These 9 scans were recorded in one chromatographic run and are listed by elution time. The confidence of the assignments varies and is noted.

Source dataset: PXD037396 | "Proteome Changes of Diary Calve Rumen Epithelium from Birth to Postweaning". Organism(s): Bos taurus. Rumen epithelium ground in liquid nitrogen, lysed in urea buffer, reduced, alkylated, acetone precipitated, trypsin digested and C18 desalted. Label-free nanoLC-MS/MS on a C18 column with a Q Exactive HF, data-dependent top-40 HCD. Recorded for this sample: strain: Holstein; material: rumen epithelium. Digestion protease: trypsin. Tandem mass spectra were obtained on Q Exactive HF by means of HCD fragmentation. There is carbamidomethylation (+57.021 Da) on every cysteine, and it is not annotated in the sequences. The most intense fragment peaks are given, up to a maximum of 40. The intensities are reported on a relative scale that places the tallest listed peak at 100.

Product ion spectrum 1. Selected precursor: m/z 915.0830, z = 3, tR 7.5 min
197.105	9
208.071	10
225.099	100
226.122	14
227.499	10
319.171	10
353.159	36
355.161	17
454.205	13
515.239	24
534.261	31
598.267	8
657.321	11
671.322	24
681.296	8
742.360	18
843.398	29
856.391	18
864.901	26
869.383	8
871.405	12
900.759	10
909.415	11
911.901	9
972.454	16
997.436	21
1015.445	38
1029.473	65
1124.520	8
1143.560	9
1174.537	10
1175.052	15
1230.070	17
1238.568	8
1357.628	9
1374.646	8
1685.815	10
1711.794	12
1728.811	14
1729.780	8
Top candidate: SHQTGSTSTQPQESTR[Deamidated]GTEAHSQSGR
Confidence: 90%
Also possible: -
Bonds covered: 13 of 25
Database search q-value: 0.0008
Assignments:
197.105	9	a2
208.071	10	unassigned
225.099	100	b2
226.122	14	unassigned
227.499	10	unassigned
319.171	10	y3
353.159	36	b3
355.161	17	PQE internal
454.205	13	b4
515.239	24	y10++
534.261	31	y5
598.267	8	b6
657.321	11	unassigned
671.322	24	y6
681.296	8	b7-H2O
742.360	18	y7
843.398	29	unassigned
856.391	18	y16-NH3++
864.901	26	y16++
869.383	8	b9-H2O
871.405	12	y8
900.759	10	unassigned
909.415	11	parent-NH3+++
911.901	9	unassigned
972.454	16	y9
997.436	21	b10-H2O
1015.445	38	b10
1029.473	65	y10
1124.520	8	unassigned
1143.560	9	unassigned
1174.537	10	unassigned
1175.052	15	unassigned
1230.070	17	unassigned
1238.568	8	unassigned
1357.628	9	y13-NH3
1374.646	8	y13
1685.815	10	unassigned
1711.794	12	unassigned
1728.811	14	y16
1729.780	8	unassigned

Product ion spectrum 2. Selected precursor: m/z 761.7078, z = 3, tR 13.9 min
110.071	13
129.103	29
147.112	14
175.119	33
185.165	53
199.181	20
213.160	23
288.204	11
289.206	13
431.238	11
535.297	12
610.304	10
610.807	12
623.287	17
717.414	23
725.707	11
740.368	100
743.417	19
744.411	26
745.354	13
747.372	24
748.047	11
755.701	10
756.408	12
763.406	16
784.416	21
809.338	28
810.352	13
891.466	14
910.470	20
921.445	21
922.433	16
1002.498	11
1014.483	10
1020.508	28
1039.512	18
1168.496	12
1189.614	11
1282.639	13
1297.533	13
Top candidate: VLGQHLDQEPAKREEQ[Deamidated]M[Oxidation]EK via the M+1 peak
Confidence: 45%
Also possible: VLGQHLDQEPAKREEQM[Oxidation]EK via the M+2 peak, 25%; VLGQHLDQEP[Oxidation]AKREEQMEK via the M+2 peak, 10%
Assignments (top candidate):
110.071	13	immonium H
129.103	29	y1-H2O
147.112	14	y1
175.119	33	unassigned
185.165	53	a2
199.181	20	unassigned
213.160	23	b2
288.204	11	unassigned
289.206	13	unassigned
431.238	11	unassigned
535.297	12	b5
610.304	10	unassigned
610.807	12	unassigned
623.287	17	y10-NH3++
717.414	23	unassigned
725.707	11	unassigned
740.368	100	unassigned
743.417	19	unassigned
744.411	26	unassigned
745.354	13	unassigned
747.372	24	unassigned
748.047	11	unassigned
755.701	10	parent-NH3+++
756.408	12	unassigned
763.406	16	b7
784.416	21	unassigned
809.338	28	unassigned
810.352	13	unassigned
891.466	14	b8
910.470	20	unassigned
921.445	21	unassigned
922.433	16	unassigned
1002.498	11	b9-H2O
1014.483	10	unassigned
1020.508	28	b9
1039.512	18	unassigned
1168.496	12	unassigned
1189.614	11	unassigned
1282.639	13	unassigned
1297.533	13	unassigned

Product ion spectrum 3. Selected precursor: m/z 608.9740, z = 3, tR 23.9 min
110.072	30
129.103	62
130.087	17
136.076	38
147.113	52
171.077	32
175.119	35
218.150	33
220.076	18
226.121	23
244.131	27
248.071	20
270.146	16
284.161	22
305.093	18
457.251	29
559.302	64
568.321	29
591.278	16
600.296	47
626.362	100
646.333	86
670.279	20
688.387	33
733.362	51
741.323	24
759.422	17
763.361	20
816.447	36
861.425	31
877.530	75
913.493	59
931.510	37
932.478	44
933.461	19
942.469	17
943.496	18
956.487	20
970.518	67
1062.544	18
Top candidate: KDVDAAYMN[Deamidated]KVELEAK
Confidence: 85%
Also possible: -
Bonds covered: 7 of 15
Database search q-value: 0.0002
Assignments:
110.072	30	unassigned
129.103	62	y1-H2O
130.087	17	y1-NH3
136.076	38	immonium Y
147.113	52	y1
171.077	32	unassigned
175.119	35	unassigned
218.150	33	y2
220.076	18	unassigned
226.121	23	b2-H2O
244.131	27	b2
248.071	20	unassigned
270.146	16	unassigned
284.161	22	unassigned
305.093	18	unassigned
457.251	29	y8-H2O++
559.302	64	unassigned
568.321	29	unassigned
591.278	16	unassigned
600.296	47	b6
626.362	100	unassigned
646.333	86	unassigned
670.279	20	unassigned
688.387	33	y6
733.362	51	unassigned
741.323	24	unassigned
759.422	17	unassigned
763.361	20	b7
816.447	36	unassigned
861.425	31	unassigned
877.530	75	unassigned
913.493	59	y8-H2O
931.510	37	y8
932.478	44	unassigned
933.461	19	unassigned
942.469	17	unassigned
943.496	18	unassigned
956.487	20	unassigned
970.518	67	unassigned
1062.544	18	y9

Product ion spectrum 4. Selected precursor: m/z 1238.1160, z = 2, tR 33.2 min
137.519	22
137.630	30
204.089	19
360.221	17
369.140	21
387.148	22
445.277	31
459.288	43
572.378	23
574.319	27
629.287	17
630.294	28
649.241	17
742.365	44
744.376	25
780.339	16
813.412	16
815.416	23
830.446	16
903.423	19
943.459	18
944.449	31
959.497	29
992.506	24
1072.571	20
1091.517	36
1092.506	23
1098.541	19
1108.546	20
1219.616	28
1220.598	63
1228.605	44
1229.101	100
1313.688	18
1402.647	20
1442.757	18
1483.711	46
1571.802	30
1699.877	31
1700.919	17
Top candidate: EEQMEKKEEQLLEQQEGQLK via the M+1 peak
Confidence: 99%
Also possible: -
Bonds covered: 11 of 19
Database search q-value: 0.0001
Assignments:
137.519	22	unassigned
137.630	30	unassigned
204.089	19	unassigned
360.221	17	unassigned
369.140	21	b3-H2O
387.148	22	b3
445.277	31	y4
459.288	43	unassigned
572.378	23	unassigned
574.319	27	y5
629.287	17	unassigned
630.294	28	unassigned
649.241	17	unassigned
742.365	44	unassigned
744.376	25	unassigned
780.339	16	unassigned
813.412	16	y7-NH3
815.416	23	unassigned
830.446	16	y7
903.423	19	b7
943.459	18	unassigned
944.449	31	unassigned
959.497	29	y8
992.506	24	unassigned
1072.571	20	y9
1091.517	36	unassigned
1092.506	23	unassigned
1098.541	19	unassigned
1108.546	20	y18++
1219.616	28	unassigned
1220.598	63	unassigned
1228.605	44	parent-H2O++
1229.101	100	parent-NH3++
1313.688	18	y11
1402.647	20	b11
1442.757	18	y12
1483.711	46	unassigned
1571.802	30	y13
1699.877	31	y14
1700.919	17	unassigned

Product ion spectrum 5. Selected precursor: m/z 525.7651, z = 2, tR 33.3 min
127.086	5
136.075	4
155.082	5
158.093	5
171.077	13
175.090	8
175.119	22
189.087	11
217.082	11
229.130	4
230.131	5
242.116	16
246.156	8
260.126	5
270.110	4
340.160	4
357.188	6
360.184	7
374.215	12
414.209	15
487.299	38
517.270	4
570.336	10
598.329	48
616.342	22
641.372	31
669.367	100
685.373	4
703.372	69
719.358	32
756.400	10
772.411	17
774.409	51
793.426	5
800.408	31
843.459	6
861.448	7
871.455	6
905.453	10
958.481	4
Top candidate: STAAPGGWFR via the M+1 peak
Confidence: 60%
Also possible: -
Assignments:
127.086	5	unassigned
136.075	4	unassigned
155.082	5	unassigned
158.093	5	y1-NH3
171.077	13	b2-H2O
175.090	8	unassigned
175.119	22	y1
189.087	11	b2
217.082	11	unassigned
229.130	4	unassigned
230.131	5	unassigned
242.116	16	b3-H2O
246.156	8	unassigned
260.126	5	b3
270.110	4	unassigned
340.160	4	unassigned
357.188	6	unassigned
360.184	7	y6++
374.215	12	unassigned
414.209	15	unassigned
487.299	38	unassigned
517.270	4	unassigned
570.336	10	unassigned
598.329	48	unassigned
616.342	22	unassigned
641.372	31	unassigned
669.367	100	unassigned
685.373	4	unassigned
703.372	69	unassigned
719.358	32	y6
756.400	10	unassigned
772.411	17	unassigned
774.409	51	unassigned
793.426	5	unassigned
800.408	31	unassigned
843.459	6	unassigned
861.448	7	y8
871.455	6	unassigned
905.453	10	unassigned
958.481	4	unassigned

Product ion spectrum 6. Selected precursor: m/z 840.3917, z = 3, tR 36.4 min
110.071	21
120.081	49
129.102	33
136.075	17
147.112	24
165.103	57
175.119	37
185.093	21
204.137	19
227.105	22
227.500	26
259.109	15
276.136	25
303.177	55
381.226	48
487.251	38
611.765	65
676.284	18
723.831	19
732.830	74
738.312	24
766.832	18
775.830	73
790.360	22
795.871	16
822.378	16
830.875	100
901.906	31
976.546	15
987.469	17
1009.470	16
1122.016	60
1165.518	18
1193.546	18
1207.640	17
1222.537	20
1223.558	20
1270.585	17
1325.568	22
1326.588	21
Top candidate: FQPETLPDHKWEMCTSIDQR via the M+1 peak
Confidence: 90%
Also possible: -
Bonds covered: 6 of 19
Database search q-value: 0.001
Assignments:
110.071	21	immonium H
120.081	49	immonium F
129.102	33	unassigned
136.075	17	unassigned
147.112	24	unassigned
165.103	57	unassigned
175.119	37	y1
185.093	21	unassigned
204.137	19	unassigned
227.105	22	unassigned
227.500	26	unassigned
259.109	15	b2-NH3
276.136	25	b2
303.177	55	y2
381.226	48	unassigned
487.251	38	unassigned
611.765	65	unassigned
676.284	18	unassigned
723.831	19	unassigned
732.830	74	unassigned
738.312	24	unassigned
766.832	18	unassigned
775.830	73	unassigned
790.360	22	unassigned
795.871	16	y12++
822.378	16	unassigned
830.875	100	unassigned
901.906	31	y14++
976.546	15	unassigned
987.469	17	unassigned
1009.470	16	unassigned
1122.016	60	y18++
1165.518	18	unassigned
1193.546	18	unassigned
1207.640	17	unassigned
1222.537	20	unassigned
1223.558	20	unassigned
1270.585	17	unassigned
1325.568	22	y10
1326.588	21	unassigned

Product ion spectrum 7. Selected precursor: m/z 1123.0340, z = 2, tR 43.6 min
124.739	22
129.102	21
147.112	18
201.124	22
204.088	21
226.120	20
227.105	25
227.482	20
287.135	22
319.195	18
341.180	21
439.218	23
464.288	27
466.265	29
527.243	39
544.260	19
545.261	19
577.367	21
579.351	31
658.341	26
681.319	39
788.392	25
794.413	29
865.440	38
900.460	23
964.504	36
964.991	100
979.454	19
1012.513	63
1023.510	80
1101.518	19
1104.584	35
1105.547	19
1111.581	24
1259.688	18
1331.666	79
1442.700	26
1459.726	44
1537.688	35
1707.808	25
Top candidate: SGSGNPERQGYVFALNQYEK via the M+1 peak
Confidence: 60%
Also possible: SGSGNPERQ[Deamidated]GYVFALNQYEK, 15%; SGSGN[Deamidated]PERQGYVFALNQYEK, 10%
The extra dalton could be deamidation or an isotope peak.
Assignments (top candidate):
124.739	22	unassigned
129.102	21	y1-H2O
147.112	18	y1
201.124	22	unassigned
204.088	21	unassigned
226.120	20	unassigned
227.105	25	unassigned
227.482	20	unassigned
287.135	22	unassigned
319.195	18	unassigned
341.180	21	unassigned
439.218	23	y3
464.288	27	unassigned
466.265	29	unassigned
527.243	39	unassigned
544.260	19	unassigned
545.261	19	unassigned
577.367	21	unassigned
579.351	31	unassigned
658.341	26	unassigned
681.319	39	y5
788.392	25	unassigned
794.413	29	y6
865.440	38	y7
900.460	23	unassigned
964.504	36	unassigned
964.991	100	unassigned
979.454	19	unassigned
1012.513	63	y8
1023.510	80	unassigned
1101.518	19	unassigned
1104.584	35	unassigned
1105.547	19	unassigned
1111.581	24	y9
1259.688	18	unassigned
1331.666	79	y11
1442.700	26	y12-NH3
1459.726	44	y12
1537.688	35	unassigned
1707.808	25	unassigned

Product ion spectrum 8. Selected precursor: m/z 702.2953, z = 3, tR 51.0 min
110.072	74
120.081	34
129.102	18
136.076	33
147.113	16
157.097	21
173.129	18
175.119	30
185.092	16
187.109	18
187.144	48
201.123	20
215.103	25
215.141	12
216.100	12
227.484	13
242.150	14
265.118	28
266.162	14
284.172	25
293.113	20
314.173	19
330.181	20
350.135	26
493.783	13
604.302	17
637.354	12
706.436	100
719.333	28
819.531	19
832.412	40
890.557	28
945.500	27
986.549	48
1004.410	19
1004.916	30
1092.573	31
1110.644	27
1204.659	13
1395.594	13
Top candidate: PSQMEHAMETMMFTFHK with a sodium ion in place of a proton (+21.982 Da) (unlocalised)
Confidence: 40%
Also possible: -
Assignments:
110.072	74	immonium H
120.081	34	immonium F
129.102	18	y1-H2O
136.076	33	unassigned
147.113	16	y1
157.097	21	a2
173.129	18	unassigned
175.119	30	unassigned
185.092	16	b2
187.109	18	unassigned
187.144	48	unassigned
201.123	20	unassigned
215.103	25	unassigned
215.141	12	unassigned
216.100	12	unassigned
227.484	13	unassigned
242.150	14	unassigned
265.118	28	unassigned
266.162	14	y2-H2O
284.172	25	y2
293.113	20	unassigned
314.173	19	unassigned
330.181	20	unassigned
350.135	26	unassigned
493.783	13	unassigned
604.302	17	unassigned
637.354	12	unassigned
706.436	100	unassigned
719.333	28	unassigned
819.531	19	unassigned
832.412	40	unassigned
890.557	28	unassigned
945.500	27	unassigned
986.549	48	unassigned
1004.410	19	y16++
1004.916	30	y16++ iso1
1092.573	31	unassigned
1110.644	27	unassigned
1204.659	13	unassigned
1395.594	13	y11

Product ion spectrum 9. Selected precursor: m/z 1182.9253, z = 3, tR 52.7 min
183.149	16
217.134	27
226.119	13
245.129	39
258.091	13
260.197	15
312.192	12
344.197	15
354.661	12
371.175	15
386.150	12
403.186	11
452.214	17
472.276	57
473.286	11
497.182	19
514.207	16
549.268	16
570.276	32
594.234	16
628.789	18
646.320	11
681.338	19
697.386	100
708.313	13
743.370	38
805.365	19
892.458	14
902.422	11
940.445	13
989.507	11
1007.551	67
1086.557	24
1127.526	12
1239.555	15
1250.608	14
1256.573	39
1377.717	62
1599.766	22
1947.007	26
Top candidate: QPCQPPPPPQEPFVPITEEPCLPNVPQPDIK via the M+1 peak
Confidence: 85%
Also possible: -
Bonds covered: 14 of 30
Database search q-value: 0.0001
Assignments:
183.149	16	unassigned
217.134	27	PF-CO internal
226.119	13	b2
245.129	39	PF internal
258.091	13	PC internal
260.197	15	y2
312.192	12	PIT internal
344.197	15	PFV internal
354.661	12	unassigned
371.175	15	PCL internal
386.150	12	b3
403.186	11	unassigned
452.214	17	PPQE internal
472.276	57	y4
473.286	11	unassigned
497.182	19	b4-NH3
514.207	16	b4
549.268	16	PPPQE internal
570.276	32	PITEE internal
594.234	16	b5-NH3
628.789	18	unassigned
646.320	11	PPPPQE internal
681.338	19	PCLPNV internal
697.386	100	y6
708.313	13	b6
743.370	38	unassigned
805.365	19	b7
892.458	14	unassigned
902.422	11	b8
940.445	13	unassigned
989.507	11	unassigned
1007.551	67	y9
1086.557	24	unassigned
1127.526	12	b10
1239.555	15	b11-NH3
1250.608	14	unassigned
1256.573	39	b11
1377.717	62	y12
1599.766	22	b14
1947.007	26	unassigned